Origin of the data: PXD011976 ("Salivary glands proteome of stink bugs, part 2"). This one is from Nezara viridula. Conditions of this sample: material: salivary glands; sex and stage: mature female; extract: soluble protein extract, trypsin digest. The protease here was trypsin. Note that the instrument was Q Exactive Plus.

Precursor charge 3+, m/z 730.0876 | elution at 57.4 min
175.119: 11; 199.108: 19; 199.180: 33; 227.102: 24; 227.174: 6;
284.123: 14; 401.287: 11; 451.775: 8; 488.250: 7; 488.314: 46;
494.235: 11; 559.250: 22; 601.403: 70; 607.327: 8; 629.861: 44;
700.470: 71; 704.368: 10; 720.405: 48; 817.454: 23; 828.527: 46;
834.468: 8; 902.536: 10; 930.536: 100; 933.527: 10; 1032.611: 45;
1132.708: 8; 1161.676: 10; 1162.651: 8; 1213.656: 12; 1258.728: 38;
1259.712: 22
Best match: LLIQHDPLPEGFQVLSIIR
ID confidence: confident
Runners-up: -
Chemical formula: C102H166N26O27
Precursor mass error: -0.3 ppm
Explained intensity: 89%
Backbone bonds with an ion: 13 of 18
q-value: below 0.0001
Observed mass: 2187.241 Da
Residues whose order the peaks leave open: I3-D6
Assignments: 175.119 -> y1 +R; 401.287 -> y3 +II; 488.314 -> y4 +S; 601.403 -> y5 +L; 700.470 -> y6 +V; 828.527 -> y7 +Q; 1032.611 -> y9 +GF; 1161.676 -> y10 +E; 1258.728 -> y11 +P; 629.861 -> y11++; 227.174 -> b2 +LL; 720.405 -> b6; 817.454 -> b7 +P; 930.536 -> b8 +L; 1213.656 -> b11 +PEG; 607.327 -> b11++; 199.180 -> a2; 199.108 -> PE-CO internal; 227.102 -> PE internal; 284.123 -> PEG internal; 494.235 -> IQHD internal; 559.250 -> PEGFQ internal